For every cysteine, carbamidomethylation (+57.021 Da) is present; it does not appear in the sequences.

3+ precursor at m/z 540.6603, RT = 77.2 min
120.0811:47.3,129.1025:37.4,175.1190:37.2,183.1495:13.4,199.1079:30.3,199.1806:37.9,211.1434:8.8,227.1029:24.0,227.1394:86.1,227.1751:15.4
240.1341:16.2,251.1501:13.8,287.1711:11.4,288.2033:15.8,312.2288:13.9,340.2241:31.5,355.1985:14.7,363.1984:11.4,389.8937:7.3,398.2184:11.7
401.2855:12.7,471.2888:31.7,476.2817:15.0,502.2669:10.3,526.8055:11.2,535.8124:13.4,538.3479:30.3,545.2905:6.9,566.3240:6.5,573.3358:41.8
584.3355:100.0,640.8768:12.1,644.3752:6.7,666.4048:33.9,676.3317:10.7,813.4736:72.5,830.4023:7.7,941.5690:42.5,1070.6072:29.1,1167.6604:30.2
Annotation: y1 +R (175.1190), y2 +L (288.2033), y3 +I (401.2855), y4 +H (538.3479), y5 +Q (666.4048), y6 +F (813.4736), y7 +K (941.5690), y7^2 (471.2888), y8 +E (1070.6072), y8^2 (535.8124), y9 +P (1167.6604), y9^2 (584.3355), y10^2 +I (640.8768), b2 +[+42.0106]-AL (227.1394), b3 +I (340.2241), y8-18^2 (526.8055), a3 (312.2288), internal IP-28 (183.1495), internal PE-28 (199.1079), internal LI-28 (199.1806), internal IP (211.1434), internal PE (227.1029), internal LI (227.1751), internal HI (251.1501), internal PEK (355.1985), internal PEKF (502.2669), Imm-F (120.0811)
Top candidate: [+42.0106]-ALIIPEKFQHILR (confident)
Theoretical neutral mass: 1618.9559 Da
Intensity explained: 81%
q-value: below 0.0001
Source protein: Small ribosomal subunit protein uS13 (DPMN_152535, A0A9D4FJ26)
Position in protein: 2-14
Organism: Dreissena polymorpha
Measured neutral mass: 1618.959 Da

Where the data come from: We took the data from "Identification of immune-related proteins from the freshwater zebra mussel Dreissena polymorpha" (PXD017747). Sample from Dreissena polymorpha. The peptides come from proteins digested with trypsin. Mass spectrometer: Q Exactive HF.